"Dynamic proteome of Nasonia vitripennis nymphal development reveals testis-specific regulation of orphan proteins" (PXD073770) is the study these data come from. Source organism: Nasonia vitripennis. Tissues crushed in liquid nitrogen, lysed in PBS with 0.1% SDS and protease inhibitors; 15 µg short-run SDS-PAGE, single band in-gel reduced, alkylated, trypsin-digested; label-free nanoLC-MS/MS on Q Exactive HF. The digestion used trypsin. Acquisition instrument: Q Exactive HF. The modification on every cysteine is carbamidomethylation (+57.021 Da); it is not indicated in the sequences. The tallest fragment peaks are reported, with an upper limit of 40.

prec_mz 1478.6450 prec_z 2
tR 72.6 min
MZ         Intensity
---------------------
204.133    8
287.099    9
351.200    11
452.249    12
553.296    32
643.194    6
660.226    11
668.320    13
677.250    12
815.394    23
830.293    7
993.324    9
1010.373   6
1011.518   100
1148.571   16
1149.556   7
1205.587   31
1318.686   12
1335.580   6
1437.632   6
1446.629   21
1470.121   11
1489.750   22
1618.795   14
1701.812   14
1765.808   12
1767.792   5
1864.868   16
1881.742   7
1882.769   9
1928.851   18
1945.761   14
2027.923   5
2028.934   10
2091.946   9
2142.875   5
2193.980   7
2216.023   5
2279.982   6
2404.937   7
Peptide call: NGDFNESTYYM[+15.9949]EGNLGHPVFDTTFGK
Posterior probability: 0.99
Modifications: oxidation on M11
Elemental formula: C131H182N32O45S
Mass error: +3.3 ppm
Explained intensity: 81%
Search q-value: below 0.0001
Source protein: Beta-ureidopropionase (100113520, A0A7M7G525)
Location: 196-221
Species: Nasonia vitripennis
Observed mass: 2955.275 Da
Order not fixed by the main ion series: N1-D3, F4-E6, S7-T8, G13-N14, P18-V19, G25-K26
Peak annotations:
  204.133 y2
  287.099 b3
  351.200 y3
  452.249 y4
  553.296 y5
  660.226 b6-NH3
  668.320 y6
  677.250 b6
  815.394 y7
  1010.373 b9-H2O
  1011.518 y9
  1148.571 y10
  1205.587 y11
  1318.686 y12
  1335.580 y23++
  1446.629 prec-CH4SO++
  1470.121 prec-NH3++
  1489.750 y14
  1618.795 y15
  1701.812 y16-CH4SO
  1765.808 y16
  1928.851 y17
  1945.761 b17
  2091.946 y18
  2216.023 y20-CH4SO
  2279.982 y20